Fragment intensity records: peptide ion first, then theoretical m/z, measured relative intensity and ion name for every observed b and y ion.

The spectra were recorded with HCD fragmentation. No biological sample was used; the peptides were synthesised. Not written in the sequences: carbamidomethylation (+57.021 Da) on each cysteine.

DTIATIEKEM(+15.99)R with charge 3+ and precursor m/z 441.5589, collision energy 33
708.334, 1.00 = y5;
497.255, 0.87 = y8++;
175.119, 0.84 = y1;
461.737, 0.63 = y7++;
579.292, 0.57 = y4;
217.082, 0.37 = b2;
821.419, 0.36 = y6;
411.213, 0.35 = y6++;
553.797, 0.25 = y9++;
451.197, 0.18 = y3;
322.154, 0.17 = y2;
354.671, 0.13 = y5++;
922.466, 0.10 = y7

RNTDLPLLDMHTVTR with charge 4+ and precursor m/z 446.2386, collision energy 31
487.226, 1.00 = b4;
600.310, 0.25 = b5;
859.409, 0.17 = y7;
476.283, 0.17 = y4;
486.750, 0.14 = y8++;
972.493, 0.13 = y8;
613.342, 0.12 = y5;
744.382, 0.11 = y6;
543.292, 0.11 = y9++;
175.119, 0.10 = y1;
591.819, 0.10 = y10++;
372.695, 0.08 = y6++;
430.208, 0.08 = y7++;
307.174, 0.07 = y5++;
372.199, 0.06 = b3;
394.882, 0.05 = y10+++;
375.235, 0.05 = y3;
271.151, 0.04 = b2;
1085.577, 0.03 = y9;
276.167, 0.02 = y2;
813.419, 0.01 = y14++

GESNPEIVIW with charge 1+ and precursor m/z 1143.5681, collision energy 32
727.326, 1.00 = b7;
826.394, 0.89 = b8;
614.242, 0.53 = b6;
388.146, 0.28 = b4;
187.071, 0.22 = b2;
939.478, 0.22 = b9;
756.429, 0.13 = y6;
318.181, 0.11 = y2;
485.199, 0.07 = b5;
274.103, 0.05 = b3;
205.097, 0.04 = y1

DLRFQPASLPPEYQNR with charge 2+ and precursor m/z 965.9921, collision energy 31
908.479, 1.00 = y15++;
903.432, 0.16 = y7;
1028.552, 0.15 = b9;
580.284, 0.13 = y4;
1271.638, 0.10 = y11;
175.119, 0.06 = y1;
1351.700, 0.05 = b12;
385.219, 0.03 = b3;
660.346, 0.03 = b5;
851.937, 0.02 = y14++;
1546.765, 0.02 = y13